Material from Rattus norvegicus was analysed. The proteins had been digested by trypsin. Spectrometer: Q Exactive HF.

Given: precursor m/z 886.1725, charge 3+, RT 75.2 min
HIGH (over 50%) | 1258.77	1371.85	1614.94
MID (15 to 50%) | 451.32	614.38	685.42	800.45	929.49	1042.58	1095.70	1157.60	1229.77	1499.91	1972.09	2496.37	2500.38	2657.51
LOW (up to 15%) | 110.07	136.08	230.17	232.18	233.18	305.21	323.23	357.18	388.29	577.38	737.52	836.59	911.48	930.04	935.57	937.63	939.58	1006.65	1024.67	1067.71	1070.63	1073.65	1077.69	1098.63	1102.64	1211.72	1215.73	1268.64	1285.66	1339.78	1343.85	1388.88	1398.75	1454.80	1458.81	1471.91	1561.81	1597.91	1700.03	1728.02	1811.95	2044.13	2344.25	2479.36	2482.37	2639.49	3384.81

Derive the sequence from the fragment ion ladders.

The precursor's neutral mass is 2655.496 Da, given m/z 886.1725 and charge 3+.

The y ladder begins at 19.018 (water plus a proton) and is read from the C-terminus:
y1 451.32: +432.30 = K(+304.21)
y2 614.38: +163.06 = Y
y3 685.42: +71.04 = A
y4 800.45: +115.03 = D
y5 929.49: +129.04 = E
y6 1042.58: +113.09 = L/I
y7 1157.60: +115.02 = D
y8 1285.66: +128.06 = Q
y9 1398.75: +113.09 = L/I
y10 1561.81: +163.06 = Y
Difference between MH+ and the last y ion: 1094.69 = a stretch that the mass alone does not identify

Starting from a proton (1.007), the b series reads from the N-terminus:
b1 737.52: +736.51 = K(+304.21) with the terminal +304.21
b2 836.59: +99.07 = V
b3 937.63: +101.04 = T
b4 1024.67: +87.04 = S
b5 1095.70: +71.03 = A
b6 1258.77: +163.07 = Y
b7 1371.85: +113.08 = L/I
b8 1499.91: +128.06 = Q
b9 1614.94: +115.03 = D
b10 1728.02: +113.08 = L/I
b12 1972.09: +244.07 = a gap (could be D + E, or M(+15.99) + P, in either order)
Subtract the last b ion from the whole peptide (MH+, less water): 666.40 = a stretch that the mass alone does not identify

Peptide: (+304.21)-K(+304.21)VTSAYLQDIEDAYK(+304.21) | calculated mass: 2655.494 Da. Telling L from I takes more than these masses.

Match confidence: 99%
Fragment assignments: 136.08 = imm(Y) | 305.21 = intact tag | 357.18 = int. LQD | 451.32 = y1 | 614.38 = y2 | 685.42 = y3 | 737.52 = b1 | 800.45 = y4 | 836.59 = b2 | 911.48 = y5-H2O | 929.49 = y5 | 937.63 = b3 | 1006.65 = b4-H2O | 1024.67 = b4 | 1042.58 = y6 | 1067.71 = a5 | 1077.69 = b5-H2O | 1095.70 = b5 | 1157.60 = y7 | 1258.77 = b6 | 1268.64 = y8-NH3 | 1285.66 = y8 | 1343.85 = a7 | 1371.85 = b7 | 1398.75 = y9 | 1471.91 = a8 | 1499.91 = b8 | 1561.81 = y10 | 1597.91 = b9-NH3 | 1614.94 = b9 | 1700.03 = a10 | 1728.02 = b10 | 1972.09 = b12